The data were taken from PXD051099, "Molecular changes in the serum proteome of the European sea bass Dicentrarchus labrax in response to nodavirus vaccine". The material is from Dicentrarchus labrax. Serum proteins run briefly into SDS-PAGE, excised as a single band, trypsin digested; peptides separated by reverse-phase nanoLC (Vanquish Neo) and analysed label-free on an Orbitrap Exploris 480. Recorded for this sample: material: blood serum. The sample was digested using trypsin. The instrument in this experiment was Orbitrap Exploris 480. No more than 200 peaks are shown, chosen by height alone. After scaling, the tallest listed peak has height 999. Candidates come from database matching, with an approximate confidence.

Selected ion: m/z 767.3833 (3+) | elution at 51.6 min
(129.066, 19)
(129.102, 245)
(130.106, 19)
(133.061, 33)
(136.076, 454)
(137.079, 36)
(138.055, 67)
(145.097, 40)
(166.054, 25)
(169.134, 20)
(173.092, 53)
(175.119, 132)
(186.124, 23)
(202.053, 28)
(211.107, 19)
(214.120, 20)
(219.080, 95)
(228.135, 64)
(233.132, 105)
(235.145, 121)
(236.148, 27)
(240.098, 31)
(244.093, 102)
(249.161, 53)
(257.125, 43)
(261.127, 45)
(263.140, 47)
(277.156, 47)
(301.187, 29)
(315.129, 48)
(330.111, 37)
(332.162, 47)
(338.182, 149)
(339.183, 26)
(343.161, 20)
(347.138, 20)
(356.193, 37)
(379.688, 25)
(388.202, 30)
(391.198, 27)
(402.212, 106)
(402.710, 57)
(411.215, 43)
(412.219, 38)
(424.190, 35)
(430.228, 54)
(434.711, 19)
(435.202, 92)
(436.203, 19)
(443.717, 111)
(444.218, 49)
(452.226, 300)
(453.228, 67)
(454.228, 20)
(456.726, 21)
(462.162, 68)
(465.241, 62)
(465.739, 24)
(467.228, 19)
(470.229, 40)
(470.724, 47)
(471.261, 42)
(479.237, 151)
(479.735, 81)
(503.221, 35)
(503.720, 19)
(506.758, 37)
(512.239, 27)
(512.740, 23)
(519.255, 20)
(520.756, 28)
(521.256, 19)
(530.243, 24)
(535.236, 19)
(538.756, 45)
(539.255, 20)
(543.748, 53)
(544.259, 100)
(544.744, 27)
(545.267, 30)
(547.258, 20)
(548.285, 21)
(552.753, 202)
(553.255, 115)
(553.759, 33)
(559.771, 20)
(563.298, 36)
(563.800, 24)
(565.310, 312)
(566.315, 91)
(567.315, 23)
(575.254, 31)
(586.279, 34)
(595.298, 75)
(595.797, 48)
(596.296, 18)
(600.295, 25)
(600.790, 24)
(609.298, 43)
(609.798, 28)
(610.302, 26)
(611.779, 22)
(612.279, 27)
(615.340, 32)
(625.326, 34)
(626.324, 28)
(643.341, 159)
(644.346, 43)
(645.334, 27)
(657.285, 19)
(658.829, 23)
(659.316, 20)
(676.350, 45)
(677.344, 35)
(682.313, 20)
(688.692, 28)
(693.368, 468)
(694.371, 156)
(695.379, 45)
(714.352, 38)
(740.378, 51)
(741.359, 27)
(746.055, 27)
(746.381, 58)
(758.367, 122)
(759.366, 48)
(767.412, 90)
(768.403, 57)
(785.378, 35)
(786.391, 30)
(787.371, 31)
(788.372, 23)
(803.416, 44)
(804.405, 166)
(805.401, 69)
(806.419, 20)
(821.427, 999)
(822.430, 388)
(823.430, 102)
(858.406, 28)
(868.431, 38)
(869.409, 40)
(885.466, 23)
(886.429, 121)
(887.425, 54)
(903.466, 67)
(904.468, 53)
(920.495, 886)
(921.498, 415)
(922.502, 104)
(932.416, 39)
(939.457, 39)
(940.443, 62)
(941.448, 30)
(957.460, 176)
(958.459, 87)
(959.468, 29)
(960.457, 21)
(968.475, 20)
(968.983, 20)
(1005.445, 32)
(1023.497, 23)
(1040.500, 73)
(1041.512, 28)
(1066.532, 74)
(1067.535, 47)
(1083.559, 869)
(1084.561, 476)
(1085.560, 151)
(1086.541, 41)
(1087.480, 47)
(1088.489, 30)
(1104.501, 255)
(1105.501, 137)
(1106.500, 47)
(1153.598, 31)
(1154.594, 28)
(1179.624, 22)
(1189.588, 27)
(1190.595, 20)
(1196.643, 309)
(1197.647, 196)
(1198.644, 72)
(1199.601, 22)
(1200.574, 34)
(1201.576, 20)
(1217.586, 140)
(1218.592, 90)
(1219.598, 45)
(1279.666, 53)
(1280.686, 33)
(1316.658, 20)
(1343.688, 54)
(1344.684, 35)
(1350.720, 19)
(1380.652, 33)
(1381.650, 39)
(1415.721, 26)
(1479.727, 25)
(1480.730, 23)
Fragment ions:
- y1, 175.119
- y2, 338.182
- y3, 452.226
- y4, 565.310
- y5, 693.368
- y6, 821.427
- y6(2+), 411.215
- y7, 920.495
- y8, 1083.559
- y9, 1196.643
- y10, 1343.688
- b2, 173.092
- b3, 301.187
- b4, 430.228
- b6, 643.341
- b7, 758.367
- b7(2+), 379.688
- b8, 886.429
- b8(2+), 443.717
- b9, 957.460
- b9(2+), 479.237
- b10, 1104.501
- b10(2+), 552.753
- b11, 1217.586
- b11(2+), 609.298
- b12, 1380.652
- b13, 1479.727
- y3-NH3, 435.202
- y4-NH3, 548.285
- y5-NH3, 676.350
- y7-NH3, 903.466
- y8-NH3, 1066.532
- y9-NH3, 1179.624
- y11-CH4SO, 1350.720
- b6-H2O, 625.326
- b8-NH3, 869.409
- b8-H2O(2+), 434.711
- b9-H2O, 939.457
- b9-NH3, 940.443
- b9-H2O(2+), 470.229
- b9-NH3(2+), 470.724
- b10-CH4SO, 1040.500
- b10-NH3, 1087.480
- b10-H2O(2+), 543.748
- b11-H2O(2+), 600.295
- b12-CH4SO, 1316.658
- b12-NH3(2+), 682.313
- b13-CH4SO, 1415.721
- a2, 145.097
- a11, 1189.588
- prec-CH4SO(3+), 746.055
- NV-CO internal, 186.124
- NV internal, 214.120
- AM[+15.9949] internal, 219.080
- VQ internal, 228.135
- M[+15.9949]I-CO internal, 233.132
- YV-CO internal, 235.145
- EN internal, 244.093
- IY-CO internal, 249.161
- QQ internal, 257.125
- M[+15.9949]I internal, 261.127
- YV internal, 263.140
- IY internal, 277.156
- DQA internal, 315.129
- AM[+15.9949]I internal, 332.162
- ENV internal, 343.161
- QAM[+15.9949] internal, 347.138
- VQQ internal, 356.193
- YVQ internal, 391.198
- M[+15.9949]IY internal, 424.190
- YVQQ internal, 519.255
- Y immonium, 136.076
- Y immonium isotope, 137.079
- YV-CO internal isotope, 236.148
- y2 isotope, 339.183
- y3-NH3 isotope, 436.203
- b8(2+) isotope, 444.218
- y3 isotope, 453.228
- y3 2nd isotope, 454.228
- b9(2+) isotope, 479.735
- b10(2+) isotope, 553.255
- b10(2+) 2nd isotope, 553.759
- y4 isotope, 566.315
- y4 2nd isotope, 567.315
- b11(2+) isotope, 609.798
- b11(2+) 2nd isotope, 610.302
- b6 isotope, 644.346
- y5 isotope, 694.371
- y5 2nd isotope, 695.379
- b7 isotope, 759.366
- y6 isotope, 822.430
- y6 2nd isotope, 823.430
- b8 isotope, 887.425
- y7-NH3 isotope, 904.468
- y7 isotope, 921.498
- y7 2nd isotope, 922.502
- b9-NH3 isotope, 941.448
- b9 isotope, 958.459
- b9 2nd isotope, 959.468
- b10-CH4SO isotope, 1041.512
- y8-NH3 isotope, 1067.535
- y8 isotope, 1084.561
- y8 2nd isotope, 1085.560
- b10-NH3 isotope, 1088.489
- b10 isotope, 1105.501
- b10 2nd isotope, 1106.500
- a11 isotope, 1190.595
- y9 isotope, 1197.647
- y9 2nd isotope, 1198.644
- b11 isotope, 1218.592
- b11 2nd isotope, 1219.598
- y10 isotope, 1344.684
- b12 isotope, 1381.650
- b13 isotope, 1480.730
Leading candidate: ATKENVDQAM[+15.9949]IYVQQINYR, probability 99%
Modified residues: oxidation on M10; Molecular formula: C99H158N28O33S; Calculated mass: 2299.1267 Da; Precursor error: +0.6 ppm; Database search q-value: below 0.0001; Observed mass: 2299.128 Da; Residues whose order the peaks leave open: A1-T2, N5-V6